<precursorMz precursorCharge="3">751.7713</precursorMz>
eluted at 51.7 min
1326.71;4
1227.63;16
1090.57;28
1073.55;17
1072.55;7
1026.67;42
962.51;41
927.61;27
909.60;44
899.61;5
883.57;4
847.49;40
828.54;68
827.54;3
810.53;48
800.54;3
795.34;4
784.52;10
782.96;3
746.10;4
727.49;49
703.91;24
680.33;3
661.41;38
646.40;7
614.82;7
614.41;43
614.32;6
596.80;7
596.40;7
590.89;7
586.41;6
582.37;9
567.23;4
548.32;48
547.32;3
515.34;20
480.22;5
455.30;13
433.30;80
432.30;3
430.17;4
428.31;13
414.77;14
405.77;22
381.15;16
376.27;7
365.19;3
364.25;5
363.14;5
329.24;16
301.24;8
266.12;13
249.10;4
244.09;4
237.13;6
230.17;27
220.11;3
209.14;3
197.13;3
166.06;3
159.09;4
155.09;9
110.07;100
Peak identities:
* 376.27 = y1 +K(tmt)
* 433.30 = y2 +G
* 548.32 = y3 +N(deam)
* 661.41 = y4 +L
* 847.49 = y5 +W
* 962.51 = y6 +D
* 1090.57 = y7 +Q
* 1227.63 = y8 +H
* 614.32 = y8++
* 1326.71 = y9 +V
* 329.24 = b1 +(tmt)-V
* 428.31 = b2 +V
* 515.34 = b3 +S
* 727.49 = b5 +VL
* 828.54 = b6 +T
* 927.61 = b7 +V
* 1026.67 = b8 +V
* 582.37 = b9++ +H
* 646.40 = b10++ +Q
* 703.91 = b11++ +D
* 1072.55 = y7-H2O
* 1073.55 = y7-NH3
* 596.40 = b4-H2O
* 810.53 = b6-H2O
* 909.60 = b7-H2O
* 301.24 = a1
* 800.54 = a6
* 899.61 = a7
* 746.10 = prec-NH3+++
* 209.14 = internal VH-CO
* 237.13 = internal VH
* 244.09 = internal QD
* 266.12 = internal HQ
* 365.19 = internal VHQ
* 381.15 = internal HQD
* 430.17 = internal QDW
* 567.23 = internal HQDW
* 110.07 = imm. H
* 159.09 = imm. W
* 230.17 = cleaved tag
Sequences that fit:
#1 (tmt)-VVSVLTVVHQDWLN(deam)GK(tmt) (99%)
Modified residues: a TMT 6/10/11-plex tag on the N-terminus, deamidation on N14 and a TMT 6/10/11-plex tag on K16; Calculated monoisotopic mass: 2252.2934 Da; Error: -0.6 ppm; Matched intensity: 83%; Backbone bonds with an ion: 14 of 15; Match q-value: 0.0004; Protein match: Immunoglobulin heavy constant gamma 2 (IGHG2, P01859); Residues the ladder does not order: V4-L5

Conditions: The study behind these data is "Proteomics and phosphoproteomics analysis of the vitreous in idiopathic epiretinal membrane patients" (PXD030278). The sample derives from Homo sapiens. Sample conditions: material: vitreous humor. Proteins were digested with trypsin. For these measurements the instrument was Orbitrap Exploris 480 and fragmentation was done by HCD.